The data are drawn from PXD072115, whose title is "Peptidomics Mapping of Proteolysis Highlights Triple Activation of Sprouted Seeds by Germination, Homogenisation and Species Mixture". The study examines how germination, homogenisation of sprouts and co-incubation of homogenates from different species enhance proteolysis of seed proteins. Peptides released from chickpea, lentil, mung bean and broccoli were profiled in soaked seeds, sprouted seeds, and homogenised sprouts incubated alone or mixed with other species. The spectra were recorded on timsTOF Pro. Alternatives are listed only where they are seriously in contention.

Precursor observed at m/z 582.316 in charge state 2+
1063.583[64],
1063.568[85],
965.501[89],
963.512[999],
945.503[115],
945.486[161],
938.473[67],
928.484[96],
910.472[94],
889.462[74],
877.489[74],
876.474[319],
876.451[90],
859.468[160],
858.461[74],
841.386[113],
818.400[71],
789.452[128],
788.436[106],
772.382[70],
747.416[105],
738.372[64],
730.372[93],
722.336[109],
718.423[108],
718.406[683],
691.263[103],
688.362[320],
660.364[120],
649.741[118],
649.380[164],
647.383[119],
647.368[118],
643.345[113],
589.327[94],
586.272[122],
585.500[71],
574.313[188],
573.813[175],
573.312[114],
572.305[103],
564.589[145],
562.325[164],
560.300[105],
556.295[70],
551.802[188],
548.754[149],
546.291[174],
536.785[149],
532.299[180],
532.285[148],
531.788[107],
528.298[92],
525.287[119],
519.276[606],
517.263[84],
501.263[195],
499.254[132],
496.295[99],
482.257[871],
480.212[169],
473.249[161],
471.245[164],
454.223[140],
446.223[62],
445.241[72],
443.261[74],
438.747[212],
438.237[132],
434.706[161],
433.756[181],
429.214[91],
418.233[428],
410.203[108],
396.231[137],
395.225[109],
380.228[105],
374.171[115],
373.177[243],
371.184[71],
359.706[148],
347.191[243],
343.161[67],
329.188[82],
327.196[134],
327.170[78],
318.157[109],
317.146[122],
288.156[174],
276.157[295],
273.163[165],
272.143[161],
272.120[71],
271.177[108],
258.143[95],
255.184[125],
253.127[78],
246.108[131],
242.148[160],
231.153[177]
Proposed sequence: TVSSAAKTAAEK [high, 99%]
Modified residues: none | Calculated mass: 1162.6194 Da | Share of listed intensity explained: 46% | Backbone bonds with an ion: 10 of 11 | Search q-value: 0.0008 | From protein: Seed biotin-containing protein SBP65 (LOC101504303, A0A1S2XET4) | Residues: 299-310 | Taxon: Cicer arietinum | Order taken from the database: E11-K12
Explained peaks:
  276.16 y2
  347.19 y3
  418.23 y4
  519.28 y5
  647.37 y6
  718.41 y7
  359.71 y7(2+)
  789.45 y8
  395.23 y8(2+)
  876.47 y9
  438.75 y9(2+)
  963.51 y10
  482.26 y10(2+)
  531.79 y11(2+)
  288.16 b3
  446.22 b5
  517.26 b6
  258.14 y2-H2O
  329.19 y3-H2O
  501.26 y5-H2O
  858.46 y9-H2O
  945.50 y10-H2O
  473.25 y10-H2O(2+)
  499.25 b6-H2O
  573.31 p-H2O(2+)
  573.81 p-NH3(2+)
  246.11 internal SSA
  271.18 internal AAK
  317.15 internal SSAA
  574.31 p-NH3(2+)+i